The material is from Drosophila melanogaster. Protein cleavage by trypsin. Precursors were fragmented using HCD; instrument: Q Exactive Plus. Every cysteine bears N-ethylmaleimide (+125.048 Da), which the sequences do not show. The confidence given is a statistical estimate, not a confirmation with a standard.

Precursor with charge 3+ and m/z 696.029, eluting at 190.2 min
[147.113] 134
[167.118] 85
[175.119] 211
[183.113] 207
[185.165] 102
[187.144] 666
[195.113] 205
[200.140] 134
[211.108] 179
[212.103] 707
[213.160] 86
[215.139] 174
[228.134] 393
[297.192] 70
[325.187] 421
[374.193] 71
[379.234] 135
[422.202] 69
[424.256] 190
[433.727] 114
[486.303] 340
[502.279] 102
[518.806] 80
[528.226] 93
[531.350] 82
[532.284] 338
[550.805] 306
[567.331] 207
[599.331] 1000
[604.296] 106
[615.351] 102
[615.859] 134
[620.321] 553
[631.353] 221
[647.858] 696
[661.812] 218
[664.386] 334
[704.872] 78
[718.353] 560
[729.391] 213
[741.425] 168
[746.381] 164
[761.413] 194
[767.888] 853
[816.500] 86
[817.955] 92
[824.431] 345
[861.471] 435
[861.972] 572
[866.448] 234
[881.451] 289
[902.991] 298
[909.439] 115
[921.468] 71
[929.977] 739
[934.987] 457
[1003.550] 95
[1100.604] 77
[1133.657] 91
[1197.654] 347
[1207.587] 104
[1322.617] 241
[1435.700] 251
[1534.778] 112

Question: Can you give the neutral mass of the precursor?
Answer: The expression (m/z − 1.00728) × 3 evaluates to 2085.065 Da.

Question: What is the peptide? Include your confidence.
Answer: INPNIVIDCLHNEPTIR (0.99)

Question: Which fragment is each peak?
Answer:
* 175.119 = y1+ +R
* 486.303 = y4+ +PTI
* 615.351 = y5+ +E
* 729.391 = y6+ +N
* 866.448 = y7+ +H
* 433.727 = y7++
* 1207.587 = y9+ +CL
* 604.296 = y9++
* 1322.617 = y10+ +D
* 661.812 = y10++
* 1435.700 = y11+ +I
* 718.353 = y11++
* 1534.778 = y12+ +V
* 767.888 = y12++
* 824.431 = y13++ +I
* 881.451 = y14++ +N
* 929.977 = y15++ +P
* 620.321 = y15+++
* 228.134 = b2+ +IN
* 325.187 = b3+ +P
* 921.468 = y15-NH3++
* 211.108 = b2-NH3+
* 422.202 = b4-NH3+
* 200.140 = a2+
* 297.192 = a3+
* 185.165 = internal-IV-CO
* 212.103 = internal-NP
* 213.160 = internal-IV
* 424.256 = internal-PNIV
Probably mixed in: TLM(ox)SILRPFVYDVGAQTR/3 at m/z 695.04, with b2+ 215.139, y5+ 532.284, y6+ 631.353, y7+ 746.381, y8+ 909.439